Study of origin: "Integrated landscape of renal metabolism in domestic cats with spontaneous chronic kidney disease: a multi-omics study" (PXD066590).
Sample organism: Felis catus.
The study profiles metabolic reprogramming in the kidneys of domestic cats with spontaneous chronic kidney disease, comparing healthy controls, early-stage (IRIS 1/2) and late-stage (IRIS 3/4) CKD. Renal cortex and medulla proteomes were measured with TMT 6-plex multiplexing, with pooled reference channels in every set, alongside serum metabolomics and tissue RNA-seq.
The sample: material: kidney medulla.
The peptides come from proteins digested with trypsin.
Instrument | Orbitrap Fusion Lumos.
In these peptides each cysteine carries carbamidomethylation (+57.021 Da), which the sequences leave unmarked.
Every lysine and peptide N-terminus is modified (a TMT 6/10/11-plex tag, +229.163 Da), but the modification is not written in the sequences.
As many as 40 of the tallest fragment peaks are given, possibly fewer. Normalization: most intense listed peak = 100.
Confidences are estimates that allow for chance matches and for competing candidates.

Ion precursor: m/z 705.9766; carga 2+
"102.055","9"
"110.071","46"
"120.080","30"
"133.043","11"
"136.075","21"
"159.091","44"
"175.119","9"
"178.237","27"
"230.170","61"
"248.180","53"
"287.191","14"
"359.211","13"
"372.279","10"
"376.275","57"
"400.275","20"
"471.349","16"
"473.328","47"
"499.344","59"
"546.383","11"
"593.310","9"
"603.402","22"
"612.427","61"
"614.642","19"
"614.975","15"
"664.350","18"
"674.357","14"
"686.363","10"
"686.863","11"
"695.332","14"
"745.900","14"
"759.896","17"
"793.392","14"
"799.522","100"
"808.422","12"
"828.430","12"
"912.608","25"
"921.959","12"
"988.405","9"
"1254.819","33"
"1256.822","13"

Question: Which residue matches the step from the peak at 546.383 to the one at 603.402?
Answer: The gap amounts to 57.019; the matching residue is glycine (G) at residue mass 57.021.

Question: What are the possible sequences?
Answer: GLVLPVGGIK
Chance of being right: 99%

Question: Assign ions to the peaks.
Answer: y6 at 799.522, whole tag at 230.170, b4 at 612.427, b3 at 499.344, y1 at 376.275, y7 at 912.608, y4 at 603.402, b2 at 400.275, a3 at 471.349, b1 at 287.191, y3 at 546.383, a2 at 372.279

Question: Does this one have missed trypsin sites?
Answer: Count: 0.

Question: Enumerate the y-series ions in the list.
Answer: y1, y3, y4, y6 and y7.

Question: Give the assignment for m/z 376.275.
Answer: m/z 376.275 is labelled y1, which refers to the last residue (K), charge 1+.

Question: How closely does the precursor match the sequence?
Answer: Error +0.8 ppm vs. calculated m/z 705.9761.